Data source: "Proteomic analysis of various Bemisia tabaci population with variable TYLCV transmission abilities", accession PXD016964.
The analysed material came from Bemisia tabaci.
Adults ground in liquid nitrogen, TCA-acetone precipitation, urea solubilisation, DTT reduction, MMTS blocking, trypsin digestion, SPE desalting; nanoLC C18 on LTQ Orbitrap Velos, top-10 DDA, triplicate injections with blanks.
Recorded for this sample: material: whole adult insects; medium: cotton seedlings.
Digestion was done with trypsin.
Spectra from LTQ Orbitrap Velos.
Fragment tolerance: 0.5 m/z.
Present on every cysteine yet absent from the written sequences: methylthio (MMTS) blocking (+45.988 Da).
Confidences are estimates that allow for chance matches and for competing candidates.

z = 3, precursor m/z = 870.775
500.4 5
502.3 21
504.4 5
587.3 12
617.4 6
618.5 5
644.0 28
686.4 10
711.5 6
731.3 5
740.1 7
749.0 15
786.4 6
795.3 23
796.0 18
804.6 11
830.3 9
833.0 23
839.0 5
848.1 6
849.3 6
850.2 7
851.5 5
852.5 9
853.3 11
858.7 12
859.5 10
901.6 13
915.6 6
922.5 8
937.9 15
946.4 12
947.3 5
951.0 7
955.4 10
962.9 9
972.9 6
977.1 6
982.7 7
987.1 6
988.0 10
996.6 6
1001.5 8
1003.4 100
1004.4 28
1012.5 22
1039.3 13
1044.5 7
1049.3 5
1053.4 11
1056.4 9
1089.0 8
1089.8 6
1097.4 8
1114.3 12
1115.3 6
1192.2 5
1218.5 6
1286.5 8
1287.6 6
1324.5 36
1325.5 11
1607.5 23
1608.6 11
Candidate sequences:
1. VQPGTNCLSPAPLPSVPGYVSPDLR | 0.90
Elemental formula: C115H184N30O35S2
Monoisotopic mass: 2609.2982 Da
Backbone bonds with an ion: 11 of 24
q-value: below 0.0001
Species: Bemisia tabaci
Precursor neutral mass: 2609.303 Da
Stretches of unproven order: V1-Q2, P3-L8, P10-A11, P12-L13, P14-V16, S21-L24
Matched peaks: 1003.4 -> y9+, 1324.5 -> b13+, 1004.4 -> y9+ isotope, 644.0 -> y12++, 833.0 -> y16++, 795.3 -> b16-H2O++, 1607.5 -> b16+, 1012.5 -> b20++, 502.3 -> y9++, 749.0 -> y14++, 1114.3 -> b11+, 587.3 -> y5+, 946.4 -> b9+, 853.3 -> b17++, 1608.6 -> b16+ isotope, 804.6 -> b16++, 1325.5 -> b13+ isotope, 859.5 -> b8+, 686.4 -> y6+, 962.9 -> b19++, 1286.5 -> y12+, 1097.4 -> b11-NH3+, 849.3 -> y7+, 1115.3 -> b11+ isotope, 1287.6 -> y12+ isotope, 1218.5 -> b24++, 1192.2 -> y23++, 947.3 -> b9+ isotope